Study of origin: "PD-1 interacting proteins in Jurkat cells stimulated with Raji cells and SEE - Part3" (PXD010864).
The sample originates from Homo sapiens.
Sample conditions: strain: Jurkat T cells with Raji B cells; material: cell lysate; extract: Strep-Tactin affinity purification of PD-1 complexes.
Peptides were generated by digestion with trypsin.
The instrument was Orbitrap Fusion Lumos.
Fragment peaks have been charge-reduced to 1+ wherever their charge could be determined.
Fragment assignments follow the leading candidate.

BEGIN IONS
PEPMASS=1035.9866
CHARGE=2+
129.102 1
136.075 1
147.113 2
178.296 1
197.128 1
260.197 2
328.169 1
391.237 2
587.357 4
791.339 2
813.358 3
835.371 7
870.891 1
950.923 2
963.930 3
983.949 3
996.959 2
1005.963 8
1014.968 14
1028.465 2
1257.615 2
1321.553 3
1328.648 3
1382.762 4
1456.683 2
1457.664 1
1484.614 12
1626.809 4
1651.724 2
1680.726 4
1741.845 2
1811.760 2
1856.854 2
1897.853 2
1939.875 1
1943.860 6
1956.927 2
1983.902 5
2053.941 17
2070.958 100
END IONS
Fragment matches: 147.113: y1 +K, 260.197: y2 +I, 391.237: y3 +M, 587.357: y5 +PV, 1257.615: y11, 1328.648: y12 +A, 1626.809: y15 +GLQ, 1741.845: y16 +D, 1856.854: y17 +D, 1321.553: b13, 1484.614: b14 +Y, 1680.726: b16 +PV, 1811.760: b17 +M, 129.102: y1-18, 2070.958: p, 328.169: PVM internal, 136.075: immonium Y
Suggested sequence: DVDDGLQAAEEVGYPVMIK + a sodium ion in place of a proton (+21.982 Da) (site open) [90%]
Source protein: Acetyl-CoA carboxylase 1 (ACACA, Q13085)
Protein positions: 293-311